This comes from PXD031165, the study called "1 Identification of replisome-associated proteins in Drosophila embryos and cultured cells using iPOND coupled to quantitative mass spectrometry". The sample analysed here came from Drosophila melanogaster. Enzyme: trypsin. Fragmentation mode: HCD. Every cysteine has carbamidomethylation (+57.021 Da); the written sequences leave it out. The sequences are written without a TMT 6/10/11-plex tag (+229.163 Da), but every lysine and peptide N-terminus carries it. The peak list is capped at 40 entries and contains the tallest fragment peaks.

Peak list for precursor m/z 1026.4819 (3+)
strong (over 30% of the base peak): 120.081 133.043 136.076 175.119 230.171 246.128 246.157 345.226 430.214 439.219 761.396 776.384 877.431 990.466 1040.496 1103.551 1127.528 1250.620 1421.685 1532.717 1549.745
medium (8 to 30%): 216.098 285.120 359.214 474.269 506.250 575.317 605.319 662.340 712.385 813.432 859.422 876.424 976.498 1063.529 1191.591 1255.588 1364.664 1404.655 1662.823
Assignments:
175.119: y1 +R
246.157: y2 +A
345.226: y3 +V
474.269: y4 +E
575.317: y5 +T
761.396: y6 +W
876.424: y7 +D
990.466: y8 +N
1103.551: y9 +L
1250.620: y10 +F
1364.664: y11 +N
1421.685: y12 +G
1549.745: y13 +Q
1662.823: y14 +I
359.214: b1 +E
506.250: b2 +M[Oxidation]
605.319: b3 +V
662.340: b4 +G
776.384: b5 +N
877.431: b6 +T
1040.496: b7 +Y
1127.528: b8 +S
1255.588: b9 +Q
1404.655: y12-NH3
1532.717: y13-NH3
712.385: b5-CH4SO
813.432: b6-CH4SO
859.422: b6-H2O
976.498: b7-CH4SO
1063.529: b8-CH4SO
1191.591: b9-CH4SO
216.098: NT internal
120.081: immonium F
133.043: immonium C(cam)
136.076: immonium Y
230.171: tag ion
Best candidate: EM[Oxidation]VGNTYSQCIQGNFLNDWTEVAR
Conf.: 99%
Modified residues: oxidation on M2; Theoretical neutral mass: 3076.4222 Da; Intensity explained: 91%; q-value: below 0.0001; Species: Drosophila melanogaster; Neutral mass: 3076.424 Da; Residues whose order the peaks leave open: none